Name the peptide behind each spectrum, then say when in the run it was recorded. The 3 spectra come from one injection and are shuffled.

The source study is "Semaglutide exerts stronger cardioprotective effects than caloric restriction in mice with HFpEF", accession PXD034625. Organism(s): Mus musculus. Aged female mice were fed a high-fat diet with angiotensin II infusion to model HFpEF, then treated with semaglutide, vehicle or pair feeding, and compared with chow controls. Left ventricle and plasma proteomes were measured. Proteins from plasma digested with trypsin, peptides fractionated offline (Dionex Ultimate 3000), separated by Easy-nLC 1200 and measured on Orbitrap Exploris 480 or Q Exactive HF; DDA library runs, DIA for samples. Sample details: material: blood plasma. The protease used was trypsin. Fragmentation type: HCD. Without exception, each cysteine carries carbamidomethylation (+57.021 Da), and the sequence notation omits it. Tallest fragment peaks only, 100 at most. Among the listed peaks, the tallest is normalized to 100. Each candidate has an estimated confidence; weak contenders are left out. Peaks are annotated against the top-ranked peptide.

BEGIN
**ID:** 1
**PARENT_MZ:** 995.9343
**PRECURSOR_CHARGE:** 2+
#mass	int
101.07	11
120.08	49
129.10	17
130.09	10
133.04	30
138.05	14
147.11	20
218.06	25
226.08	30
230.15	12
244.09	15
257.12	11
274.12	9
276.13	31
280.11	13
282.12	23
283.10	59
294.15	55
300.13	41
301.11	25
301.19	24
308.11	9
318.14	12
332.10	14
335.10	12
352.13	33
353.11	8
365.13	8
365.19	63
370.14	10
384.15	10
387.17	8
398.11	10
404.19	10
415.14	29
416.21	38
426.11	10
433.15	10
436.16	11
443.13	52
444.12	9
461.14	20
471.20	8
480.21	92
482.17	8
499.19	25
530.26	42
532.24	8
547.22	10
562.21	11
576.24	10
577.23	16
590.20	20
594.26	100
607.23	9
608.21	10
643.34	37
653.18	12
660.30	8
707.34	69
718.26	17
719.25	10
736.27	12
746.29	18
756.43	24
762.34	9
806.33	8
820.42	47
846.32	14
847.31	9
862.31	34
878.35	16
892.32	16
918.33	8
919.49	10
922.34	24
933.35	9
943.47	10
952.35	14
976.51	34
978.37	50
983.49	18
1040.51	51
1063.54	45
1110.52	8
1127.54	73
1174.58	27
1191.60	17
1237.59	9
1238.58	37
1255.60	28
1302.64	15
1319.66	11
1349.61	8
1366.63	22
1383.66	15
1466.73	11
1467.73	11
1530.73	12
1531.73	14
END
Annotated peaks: 147.11 y1 +K, 294.15 y2 +M(+15.99), 365.19 y3 +A, 480.21 y4 +N(+0.98), 594.26 y5 +N, 707.34 y6 +L, 820.42 y7 +L, 983.49 y8 +Y, 1040.51 y9 +G, 1127.54 y10 +S, 1255.60 y11 +Q, 1383.66 y12 +Q, 1530.73 y13 +F, 244.09 b2 +EN, 301.11 b3 +G, 461.14 b4 +C, 608.21 b5 +F, 736.27 b6 +Q, 129.10 y1-H2O, 130.09 y1-NH3, 230.15 y2-CH4SO, 301.19 y3-CH4SO, 416.21 y4-CH4SO, 530.26 y5-CH4SO, 577.23 y5-NH3, 643.34 y6-CH4SO, 756.43 y7-CH4SO, 919.49 y8-CH4SO, 976.51 y9-CH4SO, 1063.54 y10-CH4SO, 1110.52 y10-NH3, 1191.60 y11-CH4SO, 1237.59 y11-H2O, 1238.58 y11-NH3, 1319.66 y12-CH4SO, 1366.63 y12-NH3, 1466.73 y13-CH4SO, 226.08 b2-H2O, 283.10 b3-H2O, 443.13 b4-H2O, 444.12 b4-NH3, 590.20 b5-H2O, 718.26 b6-H2O, 719.25 b6-NH3, 846.32 b7-H2O, 847.31 b7-NH3, 933.35 b8-H2O, 433.15 a4, 218.06 int(GC), 257.12 int(QQ), 276.13 int(FQ), 280.11 int(CF-CO), 308.11 int(CF), 332.10 int(NGC), 365.13 int(GCF), 404.19 int(FQQ), 436.16 int(CFQ), 101.07 imm(Q), 120.08 imm(F), 133.04 imm(C(cam)), 1467.73 y13-CH4SO isotope, 1531.73 y13 isotope
Plausible peptides:
#1 ENGCFQQSGYLLNN(+0.98)AM(+15.99)K: 0.98
Recorded at 33.4 min

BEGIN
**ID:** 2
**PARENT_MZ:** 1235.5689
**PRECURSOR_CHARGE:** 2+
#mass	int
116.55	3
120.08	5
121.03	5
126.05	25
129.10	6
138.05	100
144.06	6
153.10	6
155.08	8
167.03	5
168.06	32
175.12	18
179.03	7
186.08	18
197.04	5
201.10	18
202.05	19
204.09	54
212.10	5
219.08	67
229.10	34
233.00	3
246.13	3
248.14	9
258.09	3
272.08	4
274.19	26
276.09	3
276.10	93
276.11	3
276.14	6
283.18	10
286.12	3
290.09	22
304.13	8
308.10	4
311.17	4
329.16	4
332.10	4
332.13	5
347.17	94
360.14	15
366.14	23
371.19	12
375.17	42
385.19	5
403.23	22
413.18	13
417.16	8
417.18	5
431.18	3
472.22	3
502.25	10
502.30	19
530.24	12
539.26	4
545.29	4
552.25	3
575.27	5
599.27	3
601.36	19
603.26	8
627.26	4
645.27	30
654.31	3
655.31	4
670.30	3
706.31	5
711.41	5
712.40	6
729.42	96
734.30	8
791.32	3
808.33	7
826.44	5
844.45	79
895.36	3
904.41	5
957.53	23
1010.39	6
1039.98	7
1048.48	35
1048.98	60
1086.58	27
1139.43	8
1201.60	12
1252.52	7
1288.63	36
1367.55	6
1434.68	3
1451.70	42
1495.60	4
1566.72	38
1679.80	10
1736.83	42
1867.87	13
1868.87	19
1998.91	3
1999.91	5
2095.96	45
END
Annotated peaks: 175.12 y1 +R, 274.19 y2 +V, 403.23 y3 +E, 502.30 y4 +V, 601.36 y5 +V, 729.42 y6 +Q, 844.45 y7 +N(+0.98), 957.53 y8 +I, 1086.58 y9 +E, 1201.60 y10 +D, 1288.63 y11 +S, 1451.70 y12 +Y, 1566.72 y13 +D, 1679.80 y14 +L, 1736.83 y15 +G, 1867.87 y16 +M, 1998.91 y17 +M, 2095.96 y18 +P, 1048.48 y18^2, 219.08 b2 +AM(+15.99), 276.10 b3 +G, 375.17 b4 +V, 472.22 b5 +P, 603.26 b6 +M, 734.30 b7 +M, 791.32 b8 +G, 904.41 b9 +L, 711.41 y6-H2O, 712.40 y6-NH3, 826.44 y7-H2O, 1434.68 y12-NH3, 1039.98 y18-NH3^2, 155.08 b2-CH4SO, 212.10 b3-CH4SO, 258.09 b3-H2O, 311.17 b4-CH4SO, 539.26 b6-CH4SO, 670.30 b7-CH4SO, 347.17 a4, 575.27 a6, 706.31 a7, 201.10 int(PM-CO), 229.10 int(PM), 304.13 int(M(+15.99)GV), 360.14 int(PMM), 385.19 int(GVPM), 417.16 int(PMMG), 417.18 int(MGLD), 530.24 int(PMMGL), 645.27 int(PMMGLD), 1048.98 y18^2 isotope, 1868.87 y16 isotope, 1999.91 y17 isotope
Plausible peptides:
#1 AM(+15.99)GVPMMGLDYSDEIN(+0.98)QVVEVR: 0.99
Recorded at 54.7 min

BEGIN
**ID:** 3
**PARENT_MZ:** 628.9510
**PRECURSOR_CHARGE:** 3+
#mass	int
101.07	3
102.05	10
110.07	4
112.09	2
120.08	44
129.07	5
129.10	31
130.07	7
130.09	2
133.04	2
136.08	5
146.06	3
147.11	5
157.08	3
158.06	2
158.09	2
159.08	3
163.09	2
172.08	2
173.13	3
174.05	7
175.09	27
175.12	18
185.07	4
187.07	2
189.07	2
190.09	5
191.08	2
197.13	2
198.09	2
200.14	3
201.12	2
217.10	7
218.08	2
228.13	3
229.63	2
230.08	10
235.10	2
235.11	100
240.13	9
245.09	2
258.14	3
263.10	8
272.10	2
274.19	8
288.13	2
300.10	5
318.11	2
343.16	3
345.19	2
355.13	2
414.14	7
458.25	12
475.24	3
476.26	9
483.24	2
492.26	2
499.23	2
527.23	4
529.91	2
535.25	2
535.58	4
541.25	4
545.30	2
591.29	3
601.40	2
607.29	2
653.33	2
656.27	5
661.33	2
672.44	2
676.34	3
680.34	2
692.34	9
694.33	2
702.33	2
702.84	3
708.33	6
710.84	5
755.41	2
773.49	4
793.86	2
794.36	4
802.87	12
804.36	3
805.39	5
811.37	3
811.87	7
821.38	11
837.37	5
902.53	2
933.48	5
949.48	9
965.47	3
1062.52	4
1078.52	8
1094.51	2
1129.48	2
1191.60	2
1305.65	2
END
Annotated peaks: 175.12 y1 +R, 274.19 y2 +V, 492.26 y3 +W(+31.99), 607.29 y4 +D, 708.33 y5 +T, 837.37 y6 +E, 965.47 y7 +K, 483.24 y7^2, 1094.51 y8 +E, 661.33 y10^2 +NL, 811.87 y12^2 +WD, 263.10 b2 +DF, 158.09 y1-NH3, 802.87 y12-H2O^2, 245.09 b2-H2O, 235.11 a2, 343.16 int(DNL), 102.05 imm(E), 112.09 imm(R-NH3), 120.08 imm(F)
Plausible peptides:
#1 DFWDNLEKETDW(+31.99)VR: 0.90
Recorded at 47.6 min